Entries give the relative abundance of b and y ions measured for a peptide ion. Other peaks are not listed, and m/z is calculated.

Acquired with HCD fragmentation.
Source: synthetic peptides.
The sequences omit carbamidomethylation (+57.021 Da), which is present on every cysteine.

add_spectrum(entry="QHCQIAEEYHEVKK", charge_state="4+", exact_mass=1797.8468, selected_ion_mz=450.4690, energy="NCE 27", data=[(147.113, 12, "y1"), (213.581, 1, "b3(2+)"), (266.125, 3, "b2"), (275.208, 5, "y2"), (277.611, 8, "b4(2+)"), (320.692, 4, "y5(2+)"), (334.153, 3, "b5(2+)"), (374.276, 3, "y3"), (378.193, 4, "y9(3+)"), (402.224, 6, "y6(2+)"), (426.155, 9, "b3"), (466.745, 11, "y7(2+)"), (503.319, 7, "y4"), (531.267, 32, "y8(2+)"), (551.588, 2, "b13(3+)"), (554.214, 27, "b4"), (557.603, 1, "y13(3+)"), (566.785, 100, "y9(2+)"), (623.327, 12, "y10(2+)"), (640.378, 8, "y5"), (667.298, 5, "b5"), (767.372, 2, "y12(2+)"), (803.441, 6, "y6"), (932.484, 6, "y7")])

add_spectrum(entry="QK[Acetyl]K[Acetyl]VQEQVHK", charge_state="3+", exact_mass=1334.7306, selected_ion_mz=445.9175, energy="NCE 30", data=[(147.113, 66, "y1"), (235.142, 13, "b3(2+)"), (256.153, 5, "y4(2+)"), (284.172, 89, "y2"), (284.676, 10, "b4(2+)"), (299.171, 61, "b2"), (320.674, 5, "y5(2+)"), (383.240, 37, "y3"), (384.704, 14, "y6(2+)"), (413.227, 5, "b6(2+)"), (434.238, 73, "y7(2+)"), (469.277, 55, "b3"), (511.299, 47, "y4"), (519.291, 65, "y8(2+)"), (568.345, 33, "b4"), (595.320, 5, "b9(2+)"), (604.343, 16, "y9(2+)"), (640.341, 100, "y5"), (696.404, 5, "b5"), (768.400, 42, "y6"), (867.468, 11, "y7")])

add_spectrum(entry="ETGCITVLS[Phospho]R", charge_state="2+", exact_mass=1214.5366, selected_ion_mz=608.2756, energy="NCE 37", data=[(175.119, 100, "y1"), (231.098, 33, "b2"), (342.117, 21, "y2"), (448.150, 20, "b4"), (554.270, 30, "y4"), (655.317, 59, "y5"), (768.402, 35, "y6")])

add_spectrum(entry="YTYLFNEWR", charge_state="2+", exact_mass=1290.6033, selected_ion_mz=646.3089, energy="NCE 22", data=[(175.119, 6, "y1"), (265.118, 53, "b2"), (361.198, 12, "y2"), (428.182, 26, "b3"), (490.241, 7, "y3"), (514.253, 41, "y7(2+)"), (541.266, 17, "b4"), (564.777, 7, "y8(2+)"), (604.284, 37, "y4"), (688.334, 6, "b5"), (751.352, 100, "y5"), (802.377, 1, "b6"), (864.436, 54, "y6"), (931.420, 2, "b7"), (1027.500, 96, "y7"), (1128.547, 14, "y8")])

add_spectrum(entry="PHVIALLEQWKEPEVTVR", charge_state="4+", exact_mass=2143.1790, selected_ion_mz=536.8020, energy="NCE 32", data=[(175.119, 34, "y1"), (235.119, 29, "b2"), (274.187, 6, "y2"), (316.200, 3, "b6(2+)"), (334.187, 18, "b3"), (350.703, 10, "y6(2+)"), (375.235, 40, "y3"), (447.271, 13, "b4"), (474.303, 32, "y4"), (479.272, 21, "y8(2+)"), (501.293, 6, "b9(2+)"), (518.309, 66, "b5"), (572.311, 21, "y9(2+)"), (624.340, 3, "b16(3+)"), (631.393, 100, "b6"), (636.341, 18, "y10(2+)"), (700.399, 81, "y6"), (700.862, 32, "y11(2+)"), (722.901, 10, "b12(2+)"), (744.477, 24, "b7"), (757.404, 19, "y12(2+)"), (829.441, 40, "y7"), (835.949, 6, "b14(2+)"), (849.465, 6, "y14(2+)"), (873.519, 7, "b8"), (957.536, 22, "y8"), (1143.616, 6, "y9")])

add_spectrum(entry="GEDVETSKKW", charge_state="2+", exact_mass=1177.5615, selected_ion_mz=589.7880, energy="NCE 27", data=[(187.071, 41, "b2"), (205.097, 32, "y1"), (302.098, 95, "b3"), (333.192, 27, "y2"), (401.167, 23, "b4"), (439.243, 36, "y7(2+)"), (461.287, 5, "y3"), (487.743, 9, "b9(2+)"), (496.756, 86, "y8(2+)"), (530.209, 9, "b5"), (548.319, 23, "y4"), (561.277, 9, "y9(2+)"), (631.257, 9, "b6"), (649.367, 55, "y5"), (718.289, 9, "b7"), (778.409, 100, "y6"), (846.384, 5, "b8"), (877.478, 27, "y7"), (974.479, 45, "b9"), (992.505, 55, "y8")])

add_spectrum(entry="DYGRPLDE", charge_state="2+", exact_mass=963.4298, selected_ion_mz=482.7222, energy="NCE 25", data=[(148.060, 13, "y1"), (263.087, 13, "y2"), (279.098, 12, "b2"), (409.196, 2, "b7(2+)"), (425.209, 5, "y7(2+)"), (473.224, 9, "y4"), (492.220, 11, "b4"), (629.325, 3, "y5"), (686.347, 100, "y6"), (702.357, 15, "b6"), (817.384, 16, "b7"), (849.410, 1, "y7")])

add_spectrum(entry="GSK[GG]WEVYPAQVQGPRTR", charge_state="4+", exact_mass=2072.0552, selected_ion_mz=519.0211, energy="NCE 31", data=[(175.119, 1, "y1"), (370.544, 17, "y10(3+)"), (387.199, 2, "b3"), (407.238, 2, "y7(2+)"), (424.898, 2, "y11(3+)"), (471.267, 8, "y8(2+)"), (506.786, 15, "y9(2+)"), (555.312, 100, "y10(2+)"), (573.278, 1, "b4"), (636.844, 12, "y11(2+)"), (686.378, 3, "y12(2+)"), (702.321, 5, "b5"), (801.389, 11, "b6"), (964.452, 1, "b7")])